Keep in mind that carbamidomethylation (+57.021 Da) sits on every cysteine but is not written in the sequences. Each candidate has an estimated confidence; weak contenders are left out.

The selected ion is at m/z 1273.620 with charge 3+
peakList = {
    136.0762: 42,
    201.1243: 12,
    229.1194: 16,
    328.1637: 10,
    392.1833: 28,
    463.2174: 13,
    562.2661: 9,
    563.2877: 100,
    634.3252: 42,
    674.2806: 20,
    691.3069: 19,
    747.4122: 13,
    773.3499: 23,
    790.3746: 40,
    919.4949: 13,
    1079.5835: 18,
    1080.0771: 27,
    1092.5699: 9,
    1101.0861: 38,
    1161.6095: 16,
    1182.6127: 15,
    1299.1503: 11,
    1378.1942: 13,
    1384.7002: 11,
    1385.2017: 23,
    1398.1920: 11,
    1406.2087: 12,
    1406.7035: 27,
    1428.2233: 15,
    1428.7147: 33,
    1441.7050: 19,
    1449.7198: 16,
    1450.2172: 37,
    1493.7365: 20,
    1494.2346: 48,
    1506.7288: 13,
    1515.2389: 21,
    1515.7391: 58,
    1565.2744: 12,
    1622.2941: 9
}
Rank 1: DLYANNVMSGGTTMYPGIADRMQK[Carbamyl]EITALAPSTMK, 0.30; alternatively something else, 0.70
Neutral mass: 3817.838 Da
Explained peaks:
m/z 563.2877: y5
m/z 1515.7391: y28²⁺ 13C
m/z 634.3252: y6
m/z 136.0762: Y immonium
m/z 790.3746: b7
m/z 1101.0861: y20²⁺
m/z 1450.2172: y27²⁺ 13C
m/z 392.1833: b3
m/z 1406.7035: y26²⁺ 13C
m/z 773.3499: b7-NH3
m/z 1515.2389: y28²⁺
m/z 674.2806: b6-NH3
m/z 691.3069: b6
m/z 229.1194: b2
m/z 1449.7198: y27²⁺
m/z 1182.6127: y21²⁺
m/z 919.4949: y9
m/z 1506.7288: y28-NH3²⁺
m/z 463.2174: b4
m/z 747.4122: y7
m/z 1406.2087: y26²⁺
m/z 201.1243: a2
m/z 328.1637: internal-NNV
m/z 1092.5699: y20-NH3²⁺

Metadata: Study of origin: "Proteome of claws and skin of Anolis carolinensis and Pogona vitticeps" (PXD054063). Species listed for the study: Anolis carolinensis and Pogona vitticeps. The sample: material: back skin. Enzymatic digestion was performed using trypsin. Recorded with HCD fragmentation (instrument: Orbitrap Exploris 480).